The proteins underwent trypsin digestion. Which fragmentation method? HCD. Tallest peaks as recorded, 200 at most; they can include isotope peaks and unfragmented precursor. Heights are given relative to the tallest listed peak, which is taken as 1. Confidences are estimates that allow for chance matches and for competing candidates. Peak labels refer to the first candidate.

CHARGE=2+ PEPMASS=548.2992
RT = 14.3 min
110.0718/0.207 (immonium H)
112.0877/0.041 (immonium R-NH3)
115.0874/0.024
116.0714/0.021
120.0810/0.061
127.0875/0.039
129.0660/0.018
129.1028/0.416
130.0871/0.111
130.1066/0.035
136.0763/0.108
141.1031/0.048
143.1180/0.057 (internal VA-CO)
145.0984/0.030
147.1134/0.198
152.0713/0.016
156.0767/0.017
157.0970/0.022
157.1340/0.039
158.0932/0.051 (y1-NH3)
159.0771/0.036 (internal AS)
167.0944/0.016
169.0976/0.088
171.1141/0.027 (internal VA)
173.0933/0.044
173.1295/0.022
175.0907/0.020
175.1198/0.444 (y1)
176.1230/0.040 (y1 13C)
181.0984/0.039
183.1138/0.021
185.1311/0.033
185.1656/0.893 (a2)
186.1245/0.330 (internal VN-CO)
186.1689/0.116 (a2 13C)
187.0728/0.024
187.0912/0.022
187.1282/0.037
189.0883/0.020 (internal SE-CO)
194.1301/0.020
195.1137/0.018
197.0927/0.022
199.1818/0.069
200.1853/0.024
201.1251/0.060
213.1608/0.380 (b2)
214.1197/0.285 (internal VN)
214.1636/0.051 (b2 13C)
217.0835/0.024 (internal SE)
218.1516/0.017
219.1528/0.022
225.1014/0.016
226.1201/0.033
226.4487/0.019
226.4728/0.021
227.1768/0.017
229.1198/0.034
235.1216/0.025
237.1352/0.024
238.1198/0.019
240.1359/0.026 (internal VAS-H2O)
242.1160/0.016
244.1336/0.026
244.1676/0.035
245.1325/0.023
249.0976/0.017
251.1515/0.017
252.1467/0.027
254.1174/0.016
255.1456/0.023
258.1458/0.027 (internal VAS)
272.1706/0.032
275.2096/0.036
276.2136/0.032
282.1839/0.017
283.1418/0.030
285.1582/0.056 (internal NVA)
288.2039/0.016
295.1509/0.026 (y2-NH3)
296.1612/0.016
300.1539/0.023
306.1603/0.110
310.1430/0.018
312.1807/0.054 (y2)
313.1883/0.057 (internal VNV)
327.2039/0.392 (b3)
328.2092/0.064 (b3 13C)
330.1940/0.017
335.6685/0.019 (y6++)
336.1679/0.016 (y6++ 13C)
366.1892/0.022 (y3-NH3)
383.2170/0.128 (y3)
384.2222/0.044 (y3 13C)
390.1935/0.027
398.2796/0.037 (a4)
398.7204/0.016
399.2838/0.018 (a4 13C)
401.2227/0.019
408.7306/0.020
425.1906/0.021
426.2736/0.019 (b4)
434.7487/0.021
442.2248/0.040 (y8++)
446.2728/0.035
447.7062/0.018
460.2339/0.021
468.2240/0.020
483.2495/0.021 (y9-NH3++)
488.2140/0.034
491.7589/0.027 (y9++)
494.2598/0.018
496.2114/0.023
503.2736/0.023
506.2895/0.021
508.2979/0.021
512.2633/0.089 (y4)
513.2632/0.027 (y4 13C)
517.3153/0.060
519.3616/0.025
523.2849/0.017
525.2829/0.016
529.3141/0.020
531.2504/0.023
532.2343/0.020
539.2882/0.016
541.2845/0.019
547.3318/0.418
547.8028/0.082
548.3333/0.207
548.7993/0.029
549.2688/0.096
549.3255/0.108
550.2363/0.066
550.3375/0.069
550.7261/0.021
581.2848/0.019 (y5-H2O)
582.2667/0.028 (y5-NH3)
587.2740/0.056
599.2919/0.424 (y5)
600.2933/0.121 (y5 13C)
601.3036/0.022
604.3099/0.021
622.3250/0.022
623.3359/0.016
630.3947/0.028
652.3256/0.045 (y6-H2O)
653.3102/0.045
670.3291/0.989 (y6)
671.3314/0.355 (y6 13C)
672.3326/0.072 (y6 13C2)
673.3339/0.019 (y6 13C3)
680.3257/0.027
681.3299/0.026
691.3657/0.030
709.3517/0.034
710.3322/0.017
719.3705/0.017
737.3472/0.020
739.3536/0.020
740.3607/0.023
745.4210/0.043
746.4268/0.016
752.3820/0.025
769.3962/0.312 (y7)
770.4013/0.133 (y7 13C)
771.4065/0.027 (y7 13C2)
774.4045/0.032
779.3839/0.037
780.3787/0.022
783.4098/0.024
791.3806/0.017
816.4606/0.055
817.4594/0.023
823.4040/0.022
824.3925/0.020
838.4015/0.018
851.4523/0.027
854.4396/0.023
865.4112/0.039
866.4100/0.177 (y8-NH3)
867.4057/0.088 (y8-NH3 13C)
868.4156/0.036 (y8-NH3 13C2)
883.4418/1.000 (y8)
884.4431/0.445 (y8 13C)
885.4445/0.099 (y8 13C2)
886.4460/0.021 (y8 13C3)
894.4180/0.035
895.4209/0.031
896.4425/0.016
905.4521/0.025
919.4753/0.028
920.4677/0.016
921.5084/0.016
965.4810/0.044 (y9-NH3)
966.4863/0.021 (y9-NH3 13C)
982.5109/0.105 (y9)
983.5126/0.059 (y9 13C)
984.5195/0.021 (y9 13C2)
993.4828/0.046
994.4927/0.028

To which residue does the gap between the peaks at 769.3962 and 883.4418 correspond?
The residue mass of asparagine (N) is 114.0429, which matches the gap of 114.0456.

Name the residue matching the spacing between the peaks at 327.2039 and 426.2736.
Here the gap is 99.0697, a match for valine (V) with its residue mass of 99.0684.

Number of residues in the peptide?
Residues: 10.

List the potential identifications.
IVNVASEAHR
Confidence in the match: 99%

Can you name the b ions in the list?
b2, b3 and b4.

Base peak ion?
The identity of the m/z 883.4418 peak is y8: the last 8 residues (NVASEAHR), charge 1+.